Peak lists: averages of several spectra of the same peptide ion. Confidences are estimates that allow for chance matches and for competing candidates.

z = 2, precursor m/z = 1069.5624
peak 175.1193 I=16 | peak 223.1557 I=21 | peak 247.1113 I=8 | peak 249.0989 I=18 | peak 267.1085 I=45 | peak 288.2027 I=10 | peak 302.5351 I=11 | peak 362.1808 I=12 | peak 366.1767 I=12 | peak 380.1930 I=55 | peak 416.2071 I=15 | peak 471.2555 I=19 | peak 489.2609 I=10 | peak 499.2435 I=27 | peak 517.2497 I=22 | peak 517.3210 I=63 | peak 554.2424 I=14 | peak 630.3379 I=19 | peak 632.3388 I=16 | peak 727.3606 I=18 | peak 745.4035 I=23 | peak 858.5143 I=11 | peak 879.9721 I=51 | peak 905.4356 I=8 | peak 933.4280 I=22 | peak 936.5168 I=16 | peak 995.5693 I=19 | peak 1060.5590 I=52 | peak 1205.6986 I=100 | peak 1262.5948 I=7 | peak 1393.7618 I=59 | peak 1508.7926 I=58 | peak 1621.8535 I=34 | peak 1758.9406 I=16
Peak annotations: y1 = 175.1193, b2-H2O = 249.0989, b2 = 267.1085, y2 = 288.2027, b3-H2O = 362.1808, int(HID) = 366.1767, b3 = 380.1930, a4 = 489.2609, b4-H2O = 499.2435, b4 = 517.2497, y5 = 517.3210, b5 = 630.3379, y6 = 632.3388, b6-H2O = 727.3606, y8 = 858.5143, y16^2+ = 879.9721, a8 = 905.4356, b8 = 933.4280, y17^2+ = 936.5168, y9 = 995.5693, precursor-H2O^2+ = 1060.5590, y11 = 1205.6986, b11-H2O = 1262.5948, y13 = 1393.7618, y14 = 1508.7926, y16 = 1758.9406
Candidates, best first:
1. EHIHIDGMPLHIIDTAGLR, secure
PTMs: none; Theoretical neutral mass: 2137.1102 Da; Matched intensity: 84%; Bond coverage: 12 of 18; Protein match: tRNA modification GTPase MnmE (mnmE, P25522); Species: Escherichia coli; Residues whose order the peaks leave open: E1-H2, G7-M8, P9-L10, T15-G17

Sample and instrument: The analysed material came from Escherichia coli. The peptide ions were fragmented by HCD.